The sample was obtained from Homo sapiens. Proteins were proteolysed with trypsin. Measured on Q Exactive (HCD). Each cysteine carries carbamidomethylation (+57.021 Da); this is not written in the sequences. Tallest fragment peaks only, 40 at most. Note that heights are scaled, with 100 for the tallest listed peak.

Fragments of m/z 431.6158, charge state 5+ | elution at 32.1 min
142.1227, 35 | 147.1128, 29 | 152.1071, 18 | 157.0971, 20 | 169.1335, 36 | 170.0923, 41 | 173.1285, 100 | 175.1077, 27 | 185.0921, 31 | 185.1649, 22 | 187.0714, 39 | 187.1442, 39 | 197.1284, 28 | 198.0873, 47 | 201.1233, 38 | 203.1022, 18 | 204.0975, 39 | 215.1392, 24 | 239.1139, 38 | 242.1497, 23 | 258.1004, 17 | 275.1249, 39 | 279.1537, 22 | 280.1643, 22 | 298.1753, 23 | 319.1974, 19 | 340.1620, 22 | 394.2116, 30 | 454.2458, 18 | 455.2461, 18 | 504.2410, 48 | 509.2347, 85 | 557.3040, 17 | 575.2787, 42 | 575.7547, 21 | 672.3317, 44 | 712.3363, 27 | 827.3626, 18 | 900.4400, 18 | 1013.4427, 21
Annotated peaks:
147.1128,y1 +K
504.2410,y5
575.2787,y6 +A
712.3363,y7 +H
827.3626,y8 +D
1013.4427,y9 +W
575.7547,y10 2+ +H
215.1392,b2 +LT
197.1284,b2-H2O
298.1753,b3-H2O
187.1442,a2
340.1620,int TTH
Hits:
1. LTTVLTTHHHWDHAGGNEK - 0.99
Modifications: none | Elemental formula: C94H140N30O29 | Precursor error: +1.1 ppm | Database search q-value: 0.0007 | Taxon: Homo sapiens | Residues whose order the peaks leave open: L1-T2, T3-H9, G15-E18